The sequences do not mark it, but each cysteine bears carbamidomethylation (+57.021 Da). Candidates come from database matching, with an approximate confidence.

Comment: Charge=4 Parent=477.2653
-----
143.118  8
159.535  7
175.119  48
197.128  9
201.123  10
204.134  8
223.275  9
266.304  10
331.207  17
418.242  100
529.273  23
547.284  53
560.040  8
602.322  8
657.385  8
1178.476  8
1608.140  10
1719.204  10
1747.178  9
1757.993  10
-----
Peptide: ELGVHPTKVVEGIESGVR [uncertain]
Assigned peaks: 418.242 (y4), 547.284 (y5), 175.119 (y1), 529.273 (y5-H2O), 331.207 (y3)

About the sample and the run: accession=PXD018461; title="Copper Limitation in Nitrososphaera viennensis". The sample under study is from Nitrososphaera viennensis EN76. Sample details: strain: EN76; material: cells; treatment: copper limitation (TETA chelator); time: 13 days; extract: TRIzol protein extract. The peptides result from digestion with trypsin. The instrument used was Q Exactive Plus. These are deconvoluted peaks, so an ion of higher charge, the precursor included, can appear at its 1+ m/z.